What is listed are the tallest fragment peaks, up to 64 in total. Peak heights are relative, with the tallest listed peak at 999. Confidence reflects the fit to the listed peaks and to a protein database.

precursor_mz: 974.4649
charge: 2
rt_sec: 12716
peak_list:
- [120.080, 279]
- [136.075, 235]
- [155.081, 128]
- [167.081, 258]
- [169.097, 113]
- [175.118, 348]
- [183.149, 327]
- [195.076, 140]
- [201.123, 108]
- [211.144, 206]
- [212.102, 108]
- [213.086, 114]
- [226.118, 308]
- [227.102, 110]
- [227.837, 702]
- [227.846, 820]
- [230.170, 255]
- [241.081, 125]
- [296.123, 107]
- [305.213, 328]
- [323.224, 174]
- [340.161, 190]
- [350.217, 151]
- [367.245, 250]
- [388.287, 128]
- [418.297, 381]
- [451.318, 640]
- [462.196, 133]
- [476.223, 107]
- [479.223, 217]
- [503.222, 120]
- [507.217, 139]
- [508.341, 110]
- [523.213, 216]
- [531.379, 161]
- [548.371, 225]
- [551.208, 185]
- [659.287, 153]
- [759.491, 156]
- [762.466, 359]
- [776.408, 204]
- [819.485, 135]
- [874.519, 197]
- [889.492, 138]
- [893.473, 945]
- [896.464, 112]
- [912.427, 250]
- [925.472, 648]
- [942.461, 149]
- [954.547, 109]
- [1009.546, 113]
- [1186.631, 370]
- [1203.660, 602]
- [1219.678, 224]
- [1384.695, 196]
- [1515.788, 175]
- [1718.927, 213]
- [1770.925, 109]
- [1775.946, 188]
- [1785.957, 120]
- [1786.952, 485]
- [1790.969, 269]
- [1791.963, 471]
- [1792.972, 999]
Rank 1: [TMTpro]-LLLDDLGM[Oxidation]NS[Phospho]WDR - 90%
Modified residues: a TMTpro tag on the N-terminus, oxidation on M8 and phosphorylation on S10; Elemental formula: C75[13C]7H132N19[15N]2O29PS; Monoisotopic mass: 1946.9134 Da; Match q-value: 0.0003; Source protein: Ral GTPase-activating protein subunit alpha-2 (RALGAPA2, Q2PPJ7); Order not fixed by the main ion series: L3-D4, L6-S10, W11-D12
Interpreted peaks:
m/z 925.472: precursor-H3PO4++
m/z 418.297: b1+
m/z 175.118: y1+
m/z 305.213: intact tag
m/z 874.519: b5+
m/z 531.379: b2+
m/z 759.491: b4+
m/z 659.287: y5-H3PO4+
m/z 942.461: precursor-CH4SO++
m/z 476.223: y3+

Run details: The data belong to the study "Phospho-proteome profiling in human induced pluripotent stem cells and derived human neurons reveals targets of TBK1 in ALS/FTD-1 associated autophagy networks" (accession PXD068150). Derived from Homo sapiens. The proteins had been digested by trypsin. Tandem mass spectra were obtained by HCD.